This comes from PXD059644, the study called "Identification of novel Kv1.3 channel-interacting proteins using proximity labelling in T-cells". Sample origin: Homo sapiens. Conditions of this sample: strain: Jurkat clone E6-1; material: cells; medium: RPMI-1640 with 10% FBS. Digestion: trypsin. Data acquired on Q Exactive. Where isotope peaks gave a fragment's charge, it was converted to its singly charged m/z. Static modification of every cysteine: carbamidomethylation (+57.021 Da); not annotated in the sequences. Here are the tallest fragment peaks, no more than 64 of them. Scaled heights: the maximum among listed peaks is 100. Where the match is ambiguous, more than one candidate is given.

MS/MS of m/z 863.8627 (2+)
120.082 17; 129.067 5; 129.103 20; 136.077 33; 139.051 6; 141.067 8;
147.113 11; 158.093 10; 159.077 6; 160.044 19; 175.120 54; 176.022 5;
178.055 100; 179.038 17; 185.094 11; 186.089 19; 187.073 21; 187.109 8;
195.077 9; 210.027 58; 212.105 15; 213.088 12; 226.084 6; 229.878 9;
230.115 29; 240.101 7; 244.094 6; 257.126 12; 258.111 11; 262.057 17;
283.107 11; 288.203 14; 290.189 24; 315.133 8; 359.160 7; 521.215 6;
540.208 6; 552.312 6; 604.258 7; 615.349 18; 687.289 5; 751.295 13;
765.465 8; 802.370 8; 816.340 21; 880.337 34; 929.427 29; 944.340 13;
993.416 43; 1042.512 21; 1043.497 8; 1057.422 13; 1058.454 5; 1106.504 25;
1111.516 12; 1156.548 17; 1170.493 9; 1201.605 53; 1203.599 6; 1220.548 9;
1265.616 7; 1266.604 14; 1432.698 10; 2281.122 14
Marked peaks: 175.120 = y1; 521.215 = y4; 944.340 = y7; 1057.422 = y8; 1170.493 = y9; 187.073 = b2; 258.111 = b3; 315.133 = b4; 158.093 = y1-NH3; 604.258 = y5-CH4SO; 751.295 = y6-CH4SO; 880.337 = y7-CH4SO; 993.416 = y8-CH4SO; 1106.504 = y9-CH4SO; 1220.548 = y10-CH4SO; 240.101 = b3-H2O; 540.208 = b6-NH3; 159.077 = a2; 230.115 = a3
Top candidate: GEAGQNLLEM[Oxidation]M[Oxidation]ACDR
Match confidence: confident
Error: -0.7 ppm | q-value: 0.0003 | Observed mass: 1725.711 Da